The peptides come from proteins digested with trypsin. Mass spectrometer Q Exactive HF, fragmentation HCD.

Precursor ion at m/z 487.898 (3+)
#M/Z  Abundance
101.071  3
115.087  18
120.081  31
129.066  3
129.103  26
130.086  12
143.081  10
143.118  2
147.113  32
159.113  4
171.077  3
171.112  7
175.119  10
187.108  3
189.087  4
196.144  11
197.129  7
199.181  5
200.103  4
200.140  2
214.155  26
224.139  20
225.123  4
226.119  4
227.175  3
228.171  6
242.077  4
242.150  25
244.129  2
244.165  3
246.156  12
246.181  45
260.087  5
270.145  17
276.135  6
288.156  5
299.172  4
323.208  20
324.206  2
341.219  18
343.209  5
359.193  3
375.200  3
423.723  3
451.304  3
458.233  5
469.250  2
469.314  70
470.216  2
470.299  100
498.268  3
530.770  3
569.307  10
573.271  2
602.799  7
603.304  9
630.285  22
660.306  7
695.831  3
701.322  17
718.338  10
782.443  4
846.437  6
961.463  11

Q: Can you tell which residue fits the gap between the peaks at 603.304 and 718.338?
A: Peak-to-peak difference 115.034; matches aspartate (D), residue mass 115.027.

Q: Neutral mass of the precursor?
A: 1460.672 Da, obtained as 3 × (m/z − 1.00728).

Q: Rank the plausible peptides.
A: AADGSVDKDDLEAR, 0.99

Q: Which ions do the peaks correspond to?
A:
115.087	a2
701.322	y6-NH3
246.156	y2
961.463	y8
718.338	y6
143.081	b2
175.119	y1
603.304	y5
660.306	y12^2+
602.799	y11^2+
846.437	y7
375.200	y3
530.770	y9^2+
423.723	y7^2+
695.831	y13^2+

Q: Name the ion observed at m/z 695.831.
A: m/z 695.831 is identified as y13^2+, representing the last 13 residues (ADGSVDKDDLEAR), charge 2+.